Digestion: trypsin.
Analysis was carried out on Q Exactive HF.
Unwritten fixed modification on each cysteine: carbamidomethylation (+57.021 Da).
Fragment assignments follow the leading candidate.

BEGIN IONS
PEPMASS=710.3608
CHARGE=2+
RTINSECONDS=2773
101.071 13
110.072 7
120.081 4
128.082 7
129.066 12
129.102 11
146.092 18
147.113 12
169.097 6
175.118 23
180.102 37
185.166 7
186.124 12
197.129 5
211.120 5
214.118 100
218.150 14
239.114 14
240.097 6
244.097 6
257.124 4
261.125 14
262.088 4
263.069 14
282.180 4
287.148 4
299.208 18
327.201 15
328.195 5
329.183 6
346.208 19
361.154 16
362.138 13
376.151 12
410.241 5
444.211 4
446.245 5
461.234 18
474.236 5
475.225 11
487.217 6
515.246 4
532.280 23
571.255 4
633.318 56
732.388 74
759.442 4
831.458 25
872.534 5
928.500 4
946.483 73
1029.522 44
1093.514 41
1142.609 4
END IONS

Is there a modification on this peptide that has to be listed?
Yes, the peptide is modified: oxidation on M5.

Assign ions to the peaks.
147.113 is y1, 218.150 is y2, 346.208 is y3, 461.234 is y4, 633.318 is y6, 732.388 is y7, 831.458 is y8, 946.483 is y9, 1093.514 is y10, 214.118 is b3, 327.201 is b4, 474.236 is b5, 129.102 is y1-H2O, 328.195 is y3-H2O, 329.183 is y3-NH3, 444.211 is y4-NH3, 515.246 is y5-NH3, 1029.522 is y10-CH4SO, 1142.609 is y11-CH4SO, 410.241 is b5-CH4SO, 571.255 is b6-H2O, 186.124 is a3, 299.208 is a4, 446.245 is a5, 261.125 is internal IM[+15.9949], 263.069 is internal M[+15.9949]D, 362.138 is internal M[+15.9949]DV, 376.151 is internal IM[+15.9949]D, 101.071 is imm. Q

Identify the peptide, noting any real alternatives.
GGVIM[+15.9949]DVVTADQAK 0.99

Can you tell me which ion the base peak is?
The ion at m/z 214.118 is b3, corresponding to the first 3 residues (GGV), charge 1+.